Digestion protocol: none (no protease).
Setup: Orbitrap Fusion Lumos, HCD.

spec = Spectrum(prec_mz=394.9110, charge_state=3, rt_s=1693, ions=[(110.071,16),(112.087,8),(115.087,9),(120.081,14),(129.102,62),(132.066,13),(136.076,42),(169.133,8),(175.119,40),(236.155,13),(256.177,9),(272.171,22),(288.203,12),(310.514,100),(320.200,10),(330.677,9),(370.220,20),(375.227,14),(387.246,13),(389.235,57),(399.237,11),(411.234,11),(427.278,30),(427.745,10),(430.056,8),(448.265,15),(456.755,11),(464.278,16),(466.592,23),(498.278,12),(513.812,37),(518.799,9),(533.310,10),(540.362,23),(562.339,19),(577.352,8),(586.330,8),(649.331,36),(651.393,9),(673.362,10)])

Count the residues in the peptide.
Residue count: 9.

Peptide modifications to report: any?
None to report.

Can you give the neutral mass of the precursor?
Take the m/z, subtract 1.00728, multiply what remains by 3, and you get 1181.711 Da.

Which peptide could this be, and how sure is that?
  RVNQQIRLR (high, 99%)

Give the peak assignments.
- y(1), 175.119
- y(2), 288.203
- y(7)^2, 464.278
- y(8)^2, 513.812
- b(2), 256.177
- b(3), 370.220
- b(4), 498.278
- b(7)^2, 448.265
- y(3)-17, 427.278
- y(4)-17, 540.362
- b(2)-17^2, 120.081
- parent-17^3, 389.235
- R-17 immonium, 112.087

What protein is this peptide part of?
Coiled-coil domain-containing protein 15 (CCDC15, Q0P6D6), residues 90 to 98.

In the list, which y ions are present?
y1, y2, y7 and y8.

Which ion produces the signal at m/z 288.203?
m/z 288.203, ion y(2), the last 2 residues (LR), charge 1+.